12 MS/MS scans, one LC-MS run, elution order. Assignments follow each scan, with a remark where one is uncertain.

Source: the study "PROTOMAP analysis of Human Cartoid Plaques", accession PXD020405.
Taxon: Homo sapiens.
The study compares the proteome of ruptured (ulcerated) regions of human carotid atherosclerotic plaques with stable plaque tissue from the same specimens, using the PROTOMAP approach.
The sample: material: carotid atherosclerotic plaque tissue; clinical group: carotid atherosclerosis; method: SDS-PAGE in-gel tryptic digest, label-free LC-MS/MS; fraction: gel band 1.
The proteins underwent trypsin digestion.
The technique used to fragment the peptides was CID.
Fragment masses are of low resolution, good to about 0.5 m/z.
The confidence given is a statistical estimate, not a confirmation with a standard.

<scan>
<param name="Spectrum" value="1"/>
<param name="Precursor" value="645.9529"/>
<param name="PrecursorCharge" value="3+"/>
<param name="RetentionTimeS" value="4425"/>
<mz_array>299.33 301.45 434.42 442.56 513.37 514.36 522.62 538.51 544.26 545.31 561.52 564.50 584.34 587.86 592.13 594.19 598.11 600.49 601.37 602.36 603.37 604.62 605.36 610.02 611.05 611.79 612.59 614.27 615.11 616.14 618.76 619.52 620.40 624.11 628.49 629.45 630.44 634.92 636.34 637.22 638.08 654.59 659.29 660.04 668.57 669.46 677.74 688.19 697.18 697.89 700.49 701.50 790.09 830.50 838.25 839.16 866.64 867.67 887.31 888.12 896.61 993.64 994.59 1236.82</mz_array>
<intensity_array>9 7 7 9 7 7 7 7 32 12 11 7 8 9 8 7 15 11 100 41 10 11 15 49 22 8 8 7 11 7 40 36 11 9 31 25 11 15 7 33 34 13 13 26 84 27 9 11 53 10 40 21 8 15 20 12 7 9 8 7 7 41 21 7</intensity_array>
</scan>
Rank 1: GGC[+57.0215]HTDALC[+71.0371]SYVGPGQSR (35%)
Matched peaks: 301.45: y6++; 513.37: b5+; 544.26: y5+; 545.31: y5+ isotope; 584.34: y6-NH3+; 601.37: y6+; 602.36: y6+ isotope; 610.02: b11-H2O++; 618.76: b11++; 628.49: b6+; 668.57: b12++; 697.18: b13++; 700.49: y7+; 701.50: y7+ isotope; 838.25: b16++

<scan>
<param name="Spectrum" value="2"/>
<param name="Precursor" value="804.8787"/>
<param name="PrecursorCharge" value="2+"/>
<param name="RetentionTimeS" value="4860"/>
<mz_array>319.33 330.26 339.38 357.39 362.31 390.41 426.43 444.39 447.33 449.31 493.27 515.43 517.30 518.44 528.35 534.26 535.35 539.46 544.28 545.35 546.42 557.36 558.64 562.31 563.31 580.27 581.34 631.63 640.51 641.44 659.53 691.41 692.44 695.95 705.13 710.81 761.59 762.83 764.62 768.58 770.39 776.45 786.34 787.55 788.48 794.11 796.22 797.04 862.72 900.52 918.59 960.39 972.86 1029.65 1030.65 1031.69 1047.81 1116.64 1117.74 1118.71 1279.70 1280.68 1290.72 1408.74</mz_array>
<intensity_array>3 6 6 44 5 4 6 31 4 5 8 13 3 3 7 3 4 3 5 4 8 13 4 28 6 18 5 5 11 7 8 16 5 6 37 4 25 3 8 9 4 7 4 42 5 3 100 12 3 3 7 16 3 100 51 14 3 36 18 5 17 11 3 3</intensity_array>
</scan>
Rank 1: SIEYSPQLED[+57.0215]AGSR (65%)
Matched peaks: 319.33: y3+; 330.26: b3+; 390.41: y4+; 493.27: b4+; 515.43: y9++; 544.28: y5-H2O+; 562.31: y5+ or b5-H2O+; 580.27: b5+; 581.34: b5+ isotope; 640.51: y11++; 659.53: b6-H2O+; 691.41: y6+; 692.44: y6+ isotope; 705.13: y12++; 761.59: y13++; 787.55: b7-H2O+ or y7-NH3+; 796.22: precursor-H2O++; 900.52: b8-H2O+; 918.59: b8+; 1029.65: y9+; 1030.65: y9+ isotope; 1116.64: y10+; 1117.74: y10+ isotope; 1279.70: y11+; 1280.68: y11+ isotope; 1290.72: b11+; 1408.74: y12+

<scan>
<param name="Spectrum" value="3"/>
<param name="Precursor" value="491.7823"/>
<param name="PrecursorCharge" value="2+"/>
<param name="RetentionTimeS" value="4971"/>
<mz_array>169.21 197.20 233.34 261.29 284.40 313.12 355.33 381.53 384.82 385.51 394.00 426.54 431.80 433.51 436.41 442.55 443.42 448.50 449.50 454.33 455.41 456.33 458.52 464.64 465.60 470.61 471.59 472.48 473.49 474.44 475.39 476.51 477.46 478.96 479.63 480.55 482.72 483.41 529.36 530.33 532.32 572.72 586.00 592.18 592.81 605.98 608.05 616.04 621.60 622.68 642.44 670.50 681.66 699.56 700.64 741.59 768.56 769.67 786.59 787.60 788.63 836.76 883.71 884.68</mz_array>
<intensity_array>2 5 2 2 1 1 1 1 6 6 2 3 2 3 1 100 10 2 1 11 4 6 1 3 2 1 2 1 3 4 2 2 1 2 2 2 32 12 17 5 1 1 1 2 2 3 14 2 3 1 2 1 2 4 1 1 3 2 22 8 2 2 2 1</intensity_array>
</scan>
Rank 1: VPSGLPD[+57.0215]LK (70%)
Matched peaks: 169.21: a2+; 197.20: b2+; 394.00: y7++; 442.55: y8++; 454.33: b5+; 455.41: b5+ isotope; 482.72: precursor-H2O++; 529.36: y4+; 530.33: y4+ isotope; 642.44: y5+; 699.56: y6+; 700.64: y6+ isotope; 768.56: y7-H2O+; 769.67: y7-H2O+ isotope; 786.59: y7+; 787.60: y7+ isotope

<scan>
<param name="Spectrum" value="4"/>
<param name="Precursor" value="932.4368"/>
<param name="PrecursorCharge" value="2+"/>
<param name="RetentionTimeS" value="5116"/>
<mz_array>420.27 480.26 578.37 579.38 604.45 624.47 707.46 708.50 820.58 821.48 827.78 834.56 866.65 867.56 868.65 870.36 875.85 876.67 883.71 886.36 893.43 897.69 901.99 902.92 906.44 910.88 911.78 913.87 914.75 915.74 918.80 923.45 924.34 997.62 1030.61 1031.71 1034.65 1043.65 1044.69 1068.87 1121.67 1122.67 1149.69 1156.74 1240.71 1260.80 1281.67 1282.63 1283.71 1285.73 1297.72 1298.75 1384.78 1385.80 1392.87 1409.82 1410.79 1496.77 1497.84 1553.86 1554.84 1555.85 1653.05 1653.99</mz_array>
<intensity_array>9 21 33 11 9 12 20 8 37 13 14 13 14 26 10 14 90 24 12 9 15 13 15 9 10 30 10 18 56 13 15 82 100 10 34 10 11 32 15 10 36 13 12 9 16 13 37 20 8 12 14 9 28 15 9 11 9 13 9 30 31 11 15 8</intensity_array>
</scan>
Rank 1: LPVGSQ[+0.9840]C[+57.0215]SVDLESASGEK (65%); LPVGSQC[+57.0215]SVDLESASGEK selected as M+1 (30%)
Matched peaks, assuming the first: 420.27: y4+; 578.37: y6+; 579.38: y6+ isotope; 707.46: y7+; 708.50: y7+ isotope; 820.58: y8+; 821.48: y8+ isotope; 827.78: y16++; 875.85: y17++; 923.45: precursor-H2O++; 1034.65: y10+; 1121.67: y11+; 1122.67: y11+ isotope; 1281.67: y12+; 1282.63: y12+ isotope

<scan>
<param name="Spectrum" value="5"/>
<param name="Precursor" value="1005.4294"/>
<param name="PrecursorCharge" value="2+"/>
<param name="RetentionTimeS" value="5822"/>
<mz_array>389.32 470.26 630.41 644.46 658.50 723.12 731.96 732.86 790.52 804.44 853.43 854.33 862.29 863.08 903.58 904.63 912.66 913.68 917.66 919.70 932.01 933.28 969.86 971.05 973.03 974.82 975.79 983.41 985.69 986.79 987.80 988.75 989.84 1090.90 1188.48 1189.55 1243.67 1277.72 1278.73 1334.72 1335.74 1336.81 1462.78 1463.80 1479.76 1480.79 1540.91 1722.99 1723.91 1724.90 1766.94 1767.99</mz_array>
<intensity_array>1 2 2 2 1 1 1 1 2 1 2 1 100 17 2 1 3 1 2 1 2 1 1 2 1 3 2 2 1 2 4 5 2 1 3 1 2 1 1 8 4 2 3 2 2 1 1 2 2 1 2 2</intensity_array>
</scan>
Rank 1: WTPYQGC[+71.0371]EALC[+57.0215]C[+57.0215]PEPK (70%)
Matched peaks: 630.41: y5+; 862.29: y14++; 903.58: y7+; 904.63: y7+ isotope; 912.66: y15++; 1334.72: y11+; 1335.74: y11+ isotope; 1462.78: y12+; 1463.80: y12+ isotope

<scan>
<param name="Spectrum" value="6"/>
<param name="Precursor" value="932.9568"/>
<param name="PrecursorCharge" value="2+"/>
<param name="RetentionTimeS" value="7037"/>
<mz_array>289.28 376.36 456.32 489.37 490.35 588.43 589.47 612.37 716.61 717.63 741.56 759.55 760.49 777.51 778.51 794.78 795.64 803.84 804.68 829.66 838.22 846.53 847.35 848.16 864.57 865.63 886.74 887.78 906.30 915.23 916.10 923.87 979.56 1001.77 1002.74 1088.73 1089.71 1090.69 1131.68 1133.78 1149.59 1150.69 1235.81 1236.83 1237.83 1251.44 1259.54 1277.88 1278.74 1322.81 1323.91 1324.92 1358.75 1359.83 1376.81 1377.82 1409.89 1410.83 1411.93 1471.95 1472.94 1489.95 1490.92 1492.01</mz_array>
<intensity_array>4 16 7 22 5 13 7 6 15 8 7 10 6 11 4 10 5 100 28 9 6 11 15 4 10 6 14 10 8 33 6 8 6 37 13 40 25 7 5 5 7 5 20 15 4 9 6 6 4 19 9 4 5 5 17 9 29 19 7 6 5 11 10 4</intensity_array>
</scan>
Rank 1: DGSPVSSFSN[+0.9840]GLQVLSGGR (98%)
Matched peaks: 289.28: y3+; 376.36: y4+; 456.32: b5+; 489.37: y5+; 490.35: y5+ isotope; 588.43: y6+; 612.37: b7-H2O+; 716.61: y7+; 717.63: y7+ isotope; 759.55: b8-H2O+; 777.51: b8+; 778.51: b8+ isotope; 794.78: y16-H2O++; 803.84: y16++; 829.66: y8+; 838.22: y17-H2O++; 846.53: b9-H2O+; 847.35: y17++; 864.57: b9+; 865.63: b9+ isotope; 886.74: y9+; 887.78: y9+ isotope; 979.56: b10+; 1001.77: y10+; 1002.74: y10+ isotope; 1088.73: y11+; 1089.71: y11+ isotope; 1131.68: b12-H2O+; 1149.59: b12+; 1150.69: b12+ isotope; 1235.81: y12+; 1236.83: y12+ isotope; 1322.81: y13+; 1323.91: y13+ isotope; 1358.75: b14-H2O+; 1359.83: b14-NH3+; 1376.81: b14+; 1377.82: b14+ isotope; 1409.89: y14+; 1410.83: y14+ isotope; 1471.95: b15-H2O+; 1489.95: b15+

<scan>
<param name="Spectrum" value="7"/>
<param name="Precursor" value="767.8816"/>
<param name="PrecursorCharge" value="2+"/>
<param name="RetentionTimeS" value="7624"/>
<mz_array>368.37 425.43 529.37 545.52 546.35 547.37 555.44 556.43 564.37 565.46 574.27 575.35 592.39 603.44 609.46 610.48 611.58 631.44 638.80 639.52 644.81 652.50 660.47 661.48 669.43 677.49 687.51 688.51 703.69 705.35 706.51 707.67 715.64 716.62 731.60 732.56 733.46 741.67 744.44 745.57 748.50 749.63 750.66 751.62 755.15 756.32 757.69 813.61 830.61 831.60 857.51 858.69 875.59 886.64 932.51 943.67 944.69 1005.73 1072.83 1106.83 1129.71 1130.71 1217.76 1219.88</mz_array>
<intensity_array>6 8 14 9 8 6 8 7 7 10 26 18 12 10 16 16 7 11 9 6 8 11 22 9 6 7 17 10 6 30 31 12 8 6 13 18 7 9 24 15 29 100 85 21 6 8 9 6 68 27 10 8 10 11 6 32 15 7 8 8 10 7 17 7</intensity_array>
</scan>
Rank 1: unidentified

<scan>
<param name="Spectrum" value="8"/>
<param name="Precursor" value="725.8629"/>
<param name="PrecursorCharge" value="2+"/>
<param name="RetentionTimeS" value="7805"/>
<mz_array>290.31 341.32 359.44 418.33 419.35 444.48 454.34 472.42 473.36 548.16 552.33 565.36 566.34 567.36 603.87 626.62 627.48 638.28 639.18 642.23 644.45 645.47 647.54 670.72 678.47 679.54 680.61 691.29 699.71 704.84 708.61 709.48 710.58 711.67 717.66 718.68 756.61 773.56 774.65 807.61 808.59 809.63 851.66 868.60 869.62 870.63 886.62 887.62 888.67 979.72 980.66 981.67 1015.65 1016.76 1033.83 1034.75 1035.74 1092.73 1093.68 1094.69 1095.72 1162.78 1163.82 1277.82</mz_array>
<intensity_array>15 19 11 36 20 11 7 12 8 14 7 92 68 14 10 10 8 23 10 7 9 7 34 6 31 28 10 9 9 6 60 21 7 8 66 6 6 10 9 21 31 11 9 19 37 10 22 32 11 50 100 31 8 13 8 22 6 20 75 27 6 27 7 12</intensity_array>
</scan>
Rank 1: ASSIID[+57.0215]ELFQDR (75%)
Matched peaks: 290.31: y2+; 341.32: b4-H2O+; 359.44: b4+; 418.33: y3+; 444.48: a5+; 454.34: b5-H2O+; 472.42: b5+; 565.36: y4+; 644.45: b6+; 678.47: y5+; 773.56: b7+; 807.61: y6+; 868.60: b8-H2O+; 886.62: b8+; 979.72: y7+; 1015.65: b9-H2O+; 1092.73: y8+

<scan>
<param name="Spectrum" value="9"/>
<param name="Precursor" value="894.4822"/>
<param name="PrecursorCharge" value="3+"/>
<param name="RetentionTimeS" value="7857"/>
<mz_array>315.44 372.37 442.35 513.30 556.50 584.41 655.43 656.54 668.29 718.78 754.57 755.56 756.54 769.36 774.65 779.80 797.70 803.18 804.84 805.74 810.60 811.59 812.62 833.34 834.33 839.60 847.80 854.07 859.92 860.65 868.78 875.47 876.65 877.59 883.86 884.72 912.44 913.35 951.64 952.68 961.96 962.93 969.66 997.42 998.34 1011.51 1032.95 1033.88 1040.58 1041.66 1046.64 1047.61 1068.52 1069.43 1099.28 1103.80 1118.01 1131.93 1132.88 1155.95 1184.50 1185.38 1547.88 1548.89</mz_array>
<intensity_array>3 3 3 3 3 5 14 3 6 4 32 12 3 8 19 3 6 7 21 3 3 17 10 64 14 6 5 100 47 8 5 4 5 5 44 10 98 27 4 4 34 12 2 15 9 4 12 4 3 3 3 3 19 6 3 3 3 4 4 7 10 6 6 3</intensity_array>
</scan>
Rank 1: AAEAVAAAVGTGATTAAVM[+57.0215]AAAGIAAIGPAK (40%)
Matched peaks: 315.44: y3+; 372.37: y4+; 442.35: b5+; 513.30: b6+; 556.50: y6+; 584.41: b7+; 655.43: b8+; 656.54: b8+ isotope; 754.57: b9+; 755.56: b9+ isotope; 797.70: y9+; 811.59: b10+; 812.62: b10+ isotope; 868.78: y10+; 912.44: b11+; 913.35: b11+ isotope; 951.64: b12-H2O+; 969.66: b12+; 1040.58: b13+; 1041.66: b13+ isotope; 1099.28: b26++; 1155.95: b27++; 1184.50: b28++

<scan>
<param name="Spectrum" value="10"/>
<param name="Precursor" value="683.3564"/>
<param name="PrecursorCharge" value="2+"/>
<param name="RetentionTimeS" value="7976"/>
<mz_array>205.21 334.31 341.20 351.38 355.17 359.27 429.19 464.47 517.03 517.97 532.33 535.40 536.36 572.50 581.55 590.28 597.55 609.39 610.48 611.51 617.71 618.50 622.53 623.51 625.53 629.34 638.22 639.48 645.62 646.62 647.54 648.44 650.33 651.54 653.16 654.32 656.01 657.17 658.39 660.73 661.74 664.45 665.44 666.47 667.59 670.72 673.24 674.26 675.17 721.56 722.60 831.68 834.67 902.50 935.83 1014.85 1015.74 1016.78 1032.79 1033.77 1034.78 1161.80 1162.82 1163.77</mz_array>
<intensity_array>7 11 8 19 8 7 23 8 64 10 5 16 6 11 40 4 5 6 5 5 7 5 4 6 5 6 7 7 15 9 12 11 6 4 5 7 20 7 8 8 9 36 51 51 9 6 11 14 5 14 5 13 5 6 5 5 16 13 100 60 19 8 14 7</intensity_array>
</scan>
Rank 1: GFEPTLE[+57.0215]ALFGK (70%)
Matched peaks: 205.21: b2+; 334.31: b3+; 351.38: y3+; 464.47: y4+; 517.03: y9++; 532.33: b5+; 535.40: y5+; 536.36: y5+ isotope; 572.50: y10-H2O++; 581.55: y10++; 645.62: b6+; 721.56: y6+; 722.60: y6+ isotope; 831.68: b7+; 834.67: y7+; 902.50: b8+; 935.83: y8+; 1014.85: y9-H2O+; 1015.74: b9+; 1032.79: y9+; 1033.77: y9+ isotope; 1161.80: y10+; 1162.82: b10+; 1163.77: b10+ isotope

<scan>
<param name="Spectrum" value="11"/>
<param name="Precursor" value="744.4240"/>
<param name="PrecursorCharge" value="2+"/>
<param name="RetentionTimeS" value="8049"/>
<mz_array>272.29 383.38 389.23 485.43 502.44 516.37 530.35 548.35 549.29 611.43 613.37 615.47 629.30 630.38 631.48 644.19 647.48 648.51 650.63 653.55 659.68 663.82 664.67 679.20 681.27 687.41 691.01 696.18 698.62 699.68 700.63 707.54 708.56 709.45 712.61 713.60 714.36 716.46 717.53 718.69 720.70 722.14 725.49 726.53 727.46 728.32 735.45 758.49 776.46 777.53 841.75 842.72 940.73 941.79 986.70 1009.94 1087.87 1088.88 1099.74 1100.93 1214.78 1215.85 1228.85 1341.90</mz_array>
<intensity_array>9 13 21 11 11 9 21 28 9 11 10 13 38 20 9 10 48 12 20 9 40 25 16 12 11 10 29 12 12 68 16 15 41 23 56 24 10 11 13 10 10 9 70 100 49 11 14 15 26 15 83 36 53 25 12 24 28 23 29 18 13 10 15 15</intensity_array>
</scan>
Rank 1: GLTEFVEPIIQ[+0.9840]IK (99%)
Matched peaks: 272.29: b3+; 383.38: b4-H2O+; 389.23: y3+; 485.43: y4-NH3+; 502.44: y4+; 530.35: b5-H2O+; 548.35: b5+; 549.29: b5+ isotope; 615.47: y5+; 647.48: b6+; 648.51: b6+ isotope; 659.68: y11++; 712.61: y6+; 713.60: y6+ isotope; 735.45: precursor-H2O++; 758.49: b7-H2O+; 776.46: b7+; 777.53: b7+ isotope; 841.75: y7+; 842.72: y7+ isotope; 940.73: y8+; 941.79: y8+ isotope; 986.70: b9+; 1087.87: y9+; 1088.88: y9+ isotope; 1099.74: b10+; 1100.93: b10+ isotope; 1228.85: b11+; 1341.90: b12+

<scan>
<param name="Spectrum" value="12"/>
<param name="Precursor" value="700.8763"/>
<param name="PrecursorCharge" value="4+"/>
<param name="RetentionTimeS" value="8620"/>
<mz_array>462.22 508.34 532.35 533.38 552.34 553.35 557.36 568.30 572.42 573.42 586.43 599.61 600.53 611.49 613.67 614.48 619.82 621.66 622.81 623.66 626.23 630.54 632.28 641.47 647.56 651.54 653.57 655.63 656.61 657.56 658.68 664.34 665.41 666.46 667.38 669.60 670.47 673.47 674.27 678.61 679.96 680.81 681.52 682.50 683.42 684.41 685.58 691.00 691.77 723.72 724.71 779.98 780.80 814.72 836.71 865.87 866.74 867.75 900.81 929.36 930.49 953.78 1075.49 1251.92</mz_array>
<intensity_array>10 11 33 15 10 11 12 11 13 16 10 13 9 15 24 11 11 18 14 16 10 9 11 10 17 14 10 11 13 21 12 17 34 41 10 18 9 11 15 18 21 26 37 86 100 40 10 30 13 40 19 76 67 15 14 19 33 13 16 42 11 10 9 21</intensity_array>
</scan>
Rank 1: GLKPGVVYEGQLISIQQYGHQEVTR selected as M+1 (65%); GLKPGVVYEGQ[+0.9840]LISIQQYGHQEVTR (15%)
Matched peaks, assuming the first: 552.34: b6+; 621.66: b12++; 632.28: y5+; 651.54: b7+; 679.96: y11++; 723.72: y12++ or b20+++; 779.98: y13++; 836.71: y14++; 900.81: y15++; 929.36: y16++; 1075.49: y18++ or b20-H2O++